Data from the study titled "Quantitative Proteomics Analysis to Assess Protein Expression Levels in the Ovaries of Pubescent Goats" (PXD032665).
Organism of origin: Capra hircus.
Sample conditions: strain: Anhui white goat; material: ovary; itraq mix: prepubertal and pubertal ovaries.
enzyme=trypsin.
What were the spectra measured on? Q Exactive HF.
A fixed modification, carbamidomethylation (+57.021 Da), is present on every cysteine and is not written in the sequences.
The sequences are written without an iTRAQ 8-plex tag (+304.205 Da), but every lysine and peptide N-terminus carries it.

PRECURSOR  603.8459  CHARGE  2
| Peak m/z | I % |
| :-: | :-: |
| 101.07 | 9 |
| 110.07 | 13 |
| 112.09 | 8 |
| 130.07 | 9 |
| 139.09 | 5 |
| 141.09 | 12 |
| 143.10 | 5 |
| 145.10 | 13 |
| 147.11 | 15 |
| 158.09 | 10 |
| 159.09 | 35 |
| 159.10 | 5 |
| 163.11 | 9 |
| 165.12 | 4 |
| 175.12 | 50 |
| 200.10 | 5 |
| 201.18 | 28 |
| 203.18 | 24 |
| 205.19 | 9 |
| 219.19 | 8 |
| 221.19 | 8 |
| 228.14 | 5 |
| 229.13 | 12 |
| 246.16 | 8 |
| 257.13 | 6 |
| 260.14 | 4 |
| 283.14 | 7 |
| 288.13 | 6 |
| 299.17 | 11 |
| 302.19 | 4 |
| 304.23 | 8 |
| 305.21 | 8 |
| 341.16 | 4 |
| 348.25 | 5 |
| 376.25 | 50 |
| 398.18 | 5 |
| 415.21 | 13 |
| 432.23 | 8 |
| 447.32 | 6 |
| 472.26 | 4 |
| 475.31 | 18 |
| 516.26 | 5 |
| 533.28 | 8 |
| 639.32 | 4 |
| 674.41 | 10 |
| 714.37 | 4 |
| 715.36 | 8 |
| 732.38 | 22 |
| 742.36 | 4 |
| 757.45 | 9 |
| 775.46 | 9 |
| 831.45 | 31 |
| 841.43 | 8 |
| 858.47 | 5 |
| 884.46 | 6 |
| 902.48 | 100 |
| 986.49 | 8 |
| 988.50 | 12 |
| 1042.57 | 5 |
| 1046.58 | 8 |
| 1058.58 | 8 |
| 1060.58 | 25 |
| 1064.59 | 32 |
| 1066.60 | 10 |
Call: AVQATWAR
Match confidence: 99%
Elemental formula: C47[13C]7H87N16[15N]O14 | Monoisotopic mass: 1205.6824 Da | Explained intensity: 43% | Bond coverage: 6 of 7 | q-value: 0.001 | Protein: Cytoglobin (CYGB, A0A452FBU8) | Protein's organism: Capra hircus | Residues whose order the peaks leave open: Q3-A4
Ion assignments:
- 175.12: y1
- 246.16: y2
- 432.23: y3
- 533.28: y4
- 732.38: y6
- 831.45: y7
- 376.25: b1
- 475.31: b2
- 674.41: b4
- 775.46: b5
- 158.09: y1-NH3
- 229.13: y2-NH3
- 415.21: y3-NH3
- 516.26: y4-NH3
- 714.37: y6-H2O
- 715.36: y6-NH3
- 757.45: b5-H2O
- 348.25: a1
- 447.32: a2
- 299.17: internal VQA
- 101.07: Imm-Q
- 112.09: Imm-R-NH3
- 159.09: Imm-W